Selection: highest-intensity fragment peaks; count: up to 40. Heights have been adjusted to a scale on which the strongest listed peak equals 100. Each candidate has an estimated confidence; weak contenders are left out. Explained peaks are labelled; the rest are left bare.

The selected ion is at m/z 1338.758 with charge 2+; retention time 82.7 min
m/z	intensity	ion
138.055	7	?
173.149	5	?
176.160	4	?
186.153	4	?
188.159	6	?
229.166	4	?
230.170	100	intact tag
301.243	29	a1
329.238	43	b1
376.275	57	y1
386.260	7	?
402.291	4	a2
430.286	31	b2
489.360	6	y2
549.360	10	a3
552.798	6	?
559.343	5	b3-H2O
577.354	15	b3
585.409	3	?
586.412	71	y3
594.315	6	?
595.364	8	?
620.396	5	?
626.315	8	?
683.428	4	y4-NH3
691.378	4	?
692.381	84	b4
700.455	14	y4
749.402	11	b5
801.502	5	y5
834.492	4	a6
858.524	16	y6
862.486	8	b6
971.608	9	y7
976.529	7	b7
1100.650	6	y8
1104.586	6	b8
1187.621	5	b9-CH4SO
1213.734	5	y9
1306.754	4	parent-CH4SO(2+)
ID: (+229.16)-VTFN(+0.98)GLNQM(+15.99)IVIELGTNPLK(+229.16) [99%]
Formula: C115[13C]8H204N26[15N]2O35S
Calculated monoisotopic mass: 2675.4974 Da
Bonds covered: 17 of 19
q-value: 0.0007
Protein: Decorin (DCN, P07585)
Protein positions: 168-187
Taxon: Homo sapiens
Neutral mass: 2675.501 Da

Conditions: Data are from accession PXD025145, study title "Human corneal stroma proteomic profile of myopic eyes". Origin (species): Homo sapiens. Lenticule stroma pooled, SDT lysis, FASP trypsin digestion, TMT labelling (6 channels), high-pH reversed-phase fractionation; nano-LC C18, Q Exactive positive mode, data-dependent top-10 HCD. Experimental condition: run type: fraction series; material: corneal stroma tissue (surgical lenticule); clinical group: myopia; tmt channels: low myopia (3 pools) and high myopia (3 pools); fraction: fraction 14. Digested with trypsin. Acquired on Q Exactive with HCD.